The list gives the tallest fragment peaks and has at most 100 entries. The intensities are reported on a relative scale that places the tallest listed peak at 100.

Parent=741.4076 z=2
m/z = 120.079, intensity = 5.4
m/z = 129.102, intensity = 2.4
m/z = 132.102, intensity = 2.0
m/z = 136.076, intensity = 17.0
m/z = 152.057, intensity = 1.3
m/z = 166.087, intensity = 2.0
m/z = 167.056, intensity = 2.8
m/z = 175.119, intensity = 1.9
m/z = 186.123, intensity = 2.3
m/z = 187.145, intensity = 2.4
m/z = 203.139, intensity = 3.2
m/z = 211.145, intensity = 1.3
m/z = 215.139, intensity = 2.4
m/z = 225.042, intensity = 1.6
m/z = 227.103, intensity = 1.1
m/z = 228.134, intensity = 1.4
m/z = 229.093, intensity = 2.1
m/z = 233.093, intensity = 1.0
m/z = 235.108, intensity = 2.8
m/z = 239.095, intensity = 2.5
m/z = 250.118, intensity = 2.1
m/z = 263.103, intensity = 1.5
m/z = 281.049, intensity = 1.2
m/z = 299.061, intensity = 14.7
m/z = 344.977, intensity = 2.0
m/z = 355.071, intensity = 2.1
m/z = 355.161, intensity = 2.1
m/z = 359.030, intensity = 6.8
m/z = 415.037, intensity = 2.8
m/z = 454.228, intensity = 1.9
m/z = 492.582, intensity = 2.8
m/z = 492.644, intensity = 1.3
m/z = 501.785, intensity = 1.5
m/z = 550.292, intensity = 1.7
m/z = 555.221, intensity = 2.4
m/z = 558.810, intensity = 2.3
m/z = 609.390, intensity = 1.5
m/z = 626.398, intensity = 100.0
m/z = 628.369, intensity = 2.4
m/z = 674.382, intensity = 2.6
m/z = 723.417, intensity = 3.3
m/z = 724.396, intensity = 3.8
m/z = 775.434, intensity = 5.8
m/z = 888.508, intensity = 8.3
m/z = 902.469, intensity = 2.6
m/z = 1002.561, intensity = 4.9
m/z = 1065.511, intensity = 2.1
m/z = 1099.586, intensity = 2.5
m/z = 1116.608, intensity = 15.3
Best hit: LTGKIDFLNNYAL
Chance of being right: 99%
Modifications: none
Error: +5.4 ppm
Explained intensity: 26%
Bond coverage: 7 of 12
Protein's organism: Homo sapiens
Observed mass: 1480.801 Da
Stretches of unproven order: L1-T2, G3-D6, L8-N9
Ions assigned:
| m/z | ion |
|---|---|
| 120.079 | imm F |
| 132.102 | y1 |
| 136.076 | imm Y |
| 187.145 | a2 |
| 203.139 | y2 |
| 215.139 | b2 |
| 501.785 | b9^2+ |
| 550.292 | b10-NH3^2+ |
| 558.810 | b10^2+ |
| 628.369 | b6 |
| 775.434 | b7 |
| 1002.561 | b9 |
| 1099.586 | b10-NH3 |
| 1116.608 | b10 |

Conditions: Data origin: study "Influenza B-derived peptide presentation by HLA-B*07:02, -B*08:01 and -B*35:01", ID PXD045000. Derived from Homo sapiens. Sample details: strain: C1R.B*35:01; material: B-lymphoblastoid cells; genotype: transfected with HLA-B*35:01; treatment: uninfected; extract: HLA class I peptides immunopurified with W6/32 antibody; fraction: pool 5. Which protease was used? None; the peptides were measured undigested. Note that the instrument was Q Exactive.